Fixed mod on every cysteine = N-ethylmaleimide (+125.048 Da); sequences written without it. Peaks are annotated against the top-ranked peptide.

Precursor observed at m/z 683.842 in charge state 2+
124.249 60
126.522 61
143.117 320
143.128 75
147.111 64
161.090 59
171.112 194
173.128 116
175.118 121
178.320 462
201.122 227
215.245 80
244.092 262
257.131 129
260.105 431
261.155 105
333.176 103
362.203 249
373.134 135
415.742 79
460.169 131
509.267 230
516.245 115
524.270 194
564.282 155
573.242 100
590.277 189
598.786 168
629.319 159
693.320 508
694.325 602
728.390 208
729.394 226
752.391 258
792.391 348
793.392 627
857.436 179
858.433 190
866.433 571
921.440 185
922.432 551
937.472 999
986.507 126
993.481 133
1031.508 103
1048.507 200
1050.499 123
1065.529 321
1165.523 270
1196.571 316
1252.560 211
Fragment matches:
y1+: 147.11
y2+: 261.16
y3+: 362.20
y4+: 509.27
y7+: 752.39
y8+: 866.43
y9+: 937.47
y10+: 1065.53
y11+: 1196.57
y11++: 598.79
b2+: 171.11
y10-NH3+: 1048.51
y10-H2O++: 524.27
y11-NH3++: 590.28
a2+: 143.12
Proposed sequence: AVMQANGSVFTNK - very high
Modifications: none; Elemental formula: C58H95N17O19S; Bond coverage: 9 of 12; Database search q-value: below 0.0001; Precursor neutral mass: 1365.669 Da; Specificity: one end was not made by the enzyme; Residues whose order the peaks leave open: A1-V2, G7-V9

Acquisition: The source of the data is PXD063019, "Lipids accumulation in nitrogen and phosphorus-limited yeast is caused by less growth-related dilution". Species in the dataset: Yarrowia lipolytica and Rhodotorula toruloides. Sample details: strain: IFO0880; material: cells; method: label-free data-dependent acquisition, Orbitrap Fusion Lumos. Peptides were generated by digestion with trypsin. Which fragmentation method? HCD.